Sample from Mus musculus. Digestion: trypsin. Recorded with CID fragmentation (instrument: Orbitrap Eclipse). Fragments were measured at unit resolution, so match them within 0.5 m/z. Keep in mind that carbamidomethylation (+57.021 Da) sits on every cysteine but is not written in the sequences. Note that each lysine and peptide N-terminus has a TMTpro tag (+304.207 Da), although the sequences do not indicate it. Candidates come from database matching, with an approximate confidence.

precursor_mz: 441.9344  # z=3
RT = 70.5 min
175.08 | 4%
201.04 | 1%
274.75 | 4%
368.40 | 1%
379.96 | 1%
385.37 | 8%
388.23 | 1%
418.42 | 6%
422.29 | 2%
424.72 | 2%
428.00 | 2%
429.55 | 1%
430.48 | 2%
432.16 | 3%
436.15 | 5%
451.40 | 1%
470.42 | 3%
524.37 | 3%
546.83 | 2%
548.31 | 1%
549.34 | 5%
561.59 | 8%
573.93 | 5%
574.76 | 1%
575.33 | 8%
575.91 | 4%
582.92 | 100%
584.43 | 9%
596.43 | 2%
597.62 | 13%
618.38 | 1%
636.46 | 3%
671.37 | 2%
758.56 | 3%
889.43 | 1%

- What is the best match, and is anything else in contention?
  * LMSFRPIR (0.99)

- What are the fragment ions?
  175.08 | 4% y1+
201.04 | 1% ?
274.75 | 4% ?
368.40 | 1% ?
379.96 | 1% ?
385.37 | 8% y3+
388.23 | 1% ?
418.42 | 6% b1+
422.29 | 2% ?
424.72 | 2% ?
428.00 | 2% ?
429.55 | 1% ?
430.48 | 2% ?
432.16 | 3% ?
436.15 | 5% p-H2O+++
451.40 | 1% ?
470.42 | 3% b5++
524.37 | 3% y4-NH3+
546.83 | 2% ?
548.31 | 1% ?
549.34 | 5% b2+
561.59 | 8% ?
573.93 | 5% ?
574.76 | 1% ?
575.33 | 8% b7++
575.91 | 4% ?
582.92 | 100% ?
584.43 | 9% ?
596.43 | 2% ?
597.62 | 13% ?
618.38 | 1% ?
636.46 | 3% b3+
671.37 | 2% ?
758.56 | 3% y6-NH3+
889.43 | 1% ?